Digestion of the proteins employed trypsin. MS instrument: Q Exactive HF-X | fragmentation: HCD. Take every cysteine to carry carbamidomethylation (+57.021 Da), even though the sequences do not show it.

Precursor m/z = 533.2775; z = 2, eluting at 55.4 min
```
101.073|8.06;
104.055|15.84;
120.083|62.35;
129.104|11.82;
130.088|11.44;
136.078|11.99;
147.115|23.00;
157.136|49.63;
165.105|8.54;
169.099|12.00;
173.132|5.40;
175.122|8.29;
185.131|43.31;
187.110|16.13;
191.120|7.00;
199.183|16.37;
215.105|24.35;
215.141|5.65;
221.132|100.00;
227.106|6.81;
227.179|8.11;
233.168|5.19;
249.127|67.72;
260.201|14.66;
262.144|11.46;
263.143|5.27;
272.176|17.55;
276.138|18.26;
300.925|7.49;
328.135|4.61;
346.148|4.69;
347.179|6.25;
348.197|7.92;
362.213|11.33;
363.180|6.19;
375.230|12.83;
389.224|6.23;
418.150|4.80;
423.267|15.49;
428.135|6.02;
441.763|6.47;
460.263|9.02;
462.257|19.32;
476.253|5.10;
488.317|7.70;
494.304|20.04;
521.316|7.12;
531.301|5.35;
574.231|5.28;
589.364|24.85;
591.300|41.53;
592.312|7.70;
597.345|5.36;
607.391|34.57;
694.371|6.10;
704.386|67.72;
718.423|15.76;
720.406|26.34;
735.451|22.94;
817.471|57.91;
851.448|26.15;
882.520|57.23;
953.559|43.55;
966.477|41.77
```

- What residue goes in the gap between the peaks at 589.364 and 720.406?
  The spacing of 131.042 matches methionine (M), whose residue mass is 131.040.

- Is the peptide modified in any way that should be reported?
  Yes, the following: deamidation on N2.

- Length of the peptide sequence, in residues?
  Peptide length = 9 residues.

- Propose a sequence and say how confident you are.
  VN[Deamidated]MMTLLDK, confident

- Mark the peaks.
  y1 147.12 | y2 262.14 | y3 375.23 | y4 488.32 | y5 589.36 | y6 720.41 | y7 851.45 | y8 966.48 | b2 215.11 | b3 346.15 | y1-H2O 129.10 | y1-NH3 130.09 | b3-H2O 328.14 | a2 187.11 | Imm-M 104.06

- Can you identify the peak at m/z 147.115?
  The identity of the m/z 147.115 peak is y1: the last residue (K), charge 1+.

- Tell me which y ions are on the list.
  y1, y2, y3, y4, y5, y6, y7 and y8.

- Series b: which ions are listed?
  b2 and b3.